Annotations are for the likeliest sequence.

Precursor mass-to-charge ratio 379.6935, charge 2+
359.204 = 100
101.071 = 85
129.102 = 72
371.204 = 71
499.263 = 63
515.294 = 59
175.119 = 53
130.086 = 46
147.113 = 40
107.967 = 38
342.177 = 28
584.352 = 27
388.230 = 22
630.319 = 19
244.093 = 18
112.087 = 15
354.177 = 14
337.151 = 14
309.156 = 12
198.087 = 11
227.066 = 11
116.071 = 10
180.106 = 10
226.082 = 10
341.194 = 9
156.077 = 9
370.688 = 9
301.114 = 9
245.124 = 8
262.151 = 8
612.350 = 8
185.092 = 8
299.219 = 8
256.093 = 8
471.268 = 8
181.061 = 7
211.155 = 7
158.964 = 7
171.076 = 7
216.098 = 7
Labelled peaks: 175.119 is y1 +R | 262.151 is y2 +S | 359.204 is y3 +P | 515.294 is y5 +GV | 630.319 is y6 +D | 244.093 is b2 +QD | 301.114 is b3 +G | 245.124 is y2-NH3 | 341.194 is y3-H2O | 342.177 is y3-NH3 | 226.082 is b2-H2O | 227.066 is b2-NH3 | 101.071 is a1 | 216.098 is a2 | 370.688 is precursor-H2O++ | 185.092 is int. PS | 112.087 is immonium R-NH3
Candidate: QDGVPSR
Estimated confidence: 99%
Modifications: none
Formula: C30H51N11O12
Calculated mass: 757.3719 Da
Mass error: +0.8 ppm
Intensity explained: 47%
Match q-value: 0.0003
Peptide ends: one end was not made by the enzyme

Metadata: This sample is of Rattus norvegicus origin. Sample conditions: method: nanoLC-MS/MS, data-dependent acquisition, label-free. Peptides were produced with trypsin as the protease.